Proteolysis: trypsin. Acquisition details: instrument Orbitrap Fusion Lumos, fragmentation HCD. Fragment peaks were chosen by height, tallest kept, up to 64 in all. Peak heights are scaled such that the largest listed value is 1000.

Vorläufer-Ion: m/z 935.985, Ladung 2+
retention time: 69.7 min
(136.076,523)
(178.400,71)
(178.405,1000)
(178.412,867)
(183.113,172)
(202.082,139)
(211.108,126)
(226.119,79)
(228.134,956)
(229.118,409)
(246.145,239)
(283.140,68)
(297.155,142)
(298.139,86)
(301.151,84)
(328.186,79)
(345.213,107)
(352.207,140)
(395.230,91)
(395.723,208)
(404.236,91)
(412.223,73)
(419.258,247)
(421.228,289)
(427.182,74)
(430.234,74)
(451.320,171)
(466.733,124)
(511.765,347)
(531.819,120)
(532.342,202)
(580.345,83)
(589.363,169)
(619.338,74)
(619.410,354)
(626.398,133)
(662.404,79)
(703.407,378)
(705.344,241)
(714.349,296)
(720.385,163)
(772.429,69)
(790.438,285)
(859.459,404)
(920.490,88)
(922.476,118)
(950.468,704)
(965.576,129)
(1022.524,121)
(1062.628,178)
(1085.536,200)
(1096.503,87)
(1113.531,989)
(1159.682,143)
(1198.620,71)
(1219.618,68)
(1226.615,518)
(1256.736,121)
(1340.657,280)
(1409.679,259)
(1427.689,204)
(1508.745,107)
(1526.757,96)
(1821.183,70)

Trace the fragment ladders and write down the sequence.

Precursor (2+) at m/z 935.985: neutral mass 1869.955 Da.

b-ion ladder, read starting at the N-terminus, from a single proton (1.007):
b1 419.258: +418.251 = N with the terminal +304.21
b2 532.342: +113.084 = L/I
b3 589.363: +57.021 = G
b4 703.407: +114.044 = N
b5 790.438: +87.031 = S
b6 950.468: +160.030 = C(+57.02)
b7 1113.531: +163.063 = Y
b8 1226.615: +113.084 = L/I
b9 1340.657: +114.042 = N
b10 1427.689: +87.032 = S
b11 1526.757: +99.068 = V
(MH+ - H2O) less the final b ion: 326.20 = a gap that this step does not resolve

Together the steps give (+304.21)-NLGNSC(+57.02)YLNSV<gap 326.20>, with each open stretch written as its mass. L = Leu or Ile.

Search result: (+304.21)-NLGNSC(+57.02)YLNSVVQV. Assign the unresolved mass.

326.20: VQV, 326.195 by calculation
The whole peptide comes to 1869.958 Da, against 1869.955 measured.

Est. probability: 99%
Ion assignments: 246.15 = y(2) +QV, 345.21 = y(3) +V, 419.26 = b(1) +(+304.21)-N, 532.34 = b(2) +L, 589.36 = b(3) +G, 703.41 = b(4) +N, 790.44 = b(5) +S, 950.47 = b(6) +C(+57.02), 1113.53 = b(7) +Y, 1226.62 = b(8) +L, 1340.66 = b(9) +N, 1427.69 = b(10) +S, 1526.76 = b(11) +V, 228.13 = y(2)-H2O, 229.12 = y(2)-NH3, 328.19 = y(3)-NH3, 772.43 = b(5)-H2O, 1096.50 = b(7)-NH3, 1409.68 = b(10)-H2O, 1508.75 = b(11)-H2O, 922.48 = a(6), 1085.54 = a(7), 1198.62 = a(8), 202.08 = internal NS, 283.14 = internal NSV-H2O, 301.15 = internal NSV, 136.08 = Imm-Y